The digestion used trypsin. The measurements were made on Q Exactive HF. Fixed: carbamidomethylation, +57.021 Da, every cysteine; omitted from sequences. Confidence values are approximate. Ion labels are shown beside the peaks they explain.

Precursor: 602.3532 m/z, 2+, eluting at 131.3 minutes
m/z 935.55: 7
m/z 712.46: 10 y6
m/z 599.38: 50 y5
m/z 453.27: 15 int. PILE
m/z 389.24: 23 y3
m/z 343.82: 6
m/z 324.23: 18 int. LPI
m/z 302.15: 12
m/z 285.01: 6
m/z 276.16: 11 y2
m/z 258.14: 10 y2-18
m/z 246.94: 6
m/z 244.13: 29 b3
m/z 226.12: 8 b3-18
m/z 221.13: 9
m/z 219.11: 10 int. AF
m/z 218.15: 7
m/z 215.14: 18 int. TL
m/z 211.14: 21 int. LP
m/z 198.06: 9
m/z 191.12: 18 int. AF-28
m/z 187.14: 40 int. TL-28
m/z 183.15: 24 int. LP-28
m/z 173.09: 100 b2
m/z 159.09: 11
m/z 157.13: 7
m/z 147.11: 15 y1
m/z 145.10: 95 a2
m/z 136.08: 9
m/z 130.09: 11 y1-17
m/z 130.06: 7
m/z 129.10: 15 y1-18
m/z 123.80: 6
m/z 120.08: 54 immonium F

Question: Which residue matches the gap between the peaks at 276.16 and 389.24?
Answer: They sit 113.08 apart, and that matches leucine or isoleucine (L/I) (residue mass 113.08).

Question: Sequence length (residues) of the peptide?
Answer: Its length is 11 residues.

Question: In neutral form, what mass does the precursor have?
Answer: It comes to 1202.692 Da, via (m/z − 1.00728) × 2.

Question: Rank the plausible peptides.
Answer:
#1 TAAFTLPILEK 0.99